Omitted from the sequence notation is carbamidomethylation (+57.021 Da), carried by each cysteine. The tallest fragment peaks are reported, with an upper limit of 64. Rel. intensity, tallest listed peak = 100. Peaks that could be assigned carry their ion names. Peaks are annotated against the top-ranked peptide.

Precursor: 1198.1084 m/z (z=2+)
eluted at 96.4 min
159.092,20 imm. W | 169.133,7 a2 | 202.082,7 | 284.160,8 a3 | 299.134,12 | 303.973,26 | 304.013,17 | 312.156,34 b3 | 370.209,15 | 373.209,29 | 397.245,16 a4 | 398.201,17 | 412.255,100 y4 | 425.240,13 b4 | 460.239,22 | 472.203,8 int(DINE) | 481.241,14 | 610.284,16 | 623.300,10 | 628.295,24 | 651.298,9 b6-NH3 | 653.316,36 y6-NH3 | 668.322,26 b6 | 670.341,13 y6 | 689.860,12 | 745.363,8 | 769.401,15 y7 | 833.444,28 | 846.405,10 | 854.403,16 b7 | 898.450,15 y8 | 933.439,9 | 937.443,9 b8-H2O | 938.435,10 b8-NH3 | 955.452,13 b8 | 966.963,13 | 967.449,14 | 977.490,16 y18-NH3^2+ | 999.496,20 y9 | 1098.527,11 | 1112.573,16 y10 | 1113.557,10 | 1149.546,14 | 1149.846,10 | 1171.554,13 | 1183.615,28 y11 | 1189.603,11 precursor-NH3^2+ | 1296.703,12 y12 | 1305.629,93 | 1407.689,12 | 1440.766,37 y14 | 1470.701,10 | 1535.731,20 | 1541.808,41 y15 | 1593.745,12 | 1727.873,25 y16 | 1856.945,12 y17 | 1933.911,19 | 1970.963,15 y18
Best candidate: PVDINEWTGSLALTEVEEPPAK
Estimated probability: 99%
Mass error: +2.8 ppm
Intensity explained: 53%
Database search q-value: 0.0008
Stretches of unproven order: P1-D3, G9-S10, P19-K22

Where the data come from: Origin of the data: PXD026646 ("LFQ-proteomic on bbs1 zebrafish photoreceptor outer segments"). Taxonomy: Danio rerio. Recorded for this sample: material: photoreceptor outer segments (retina); genotype: wild type sibling; time: adult, 5 months; extract: sucrose gradient enriched outer segments. Proteins were proteolysed with trypsin. Spectra from Q Exactive HF, fragmentation method HCD.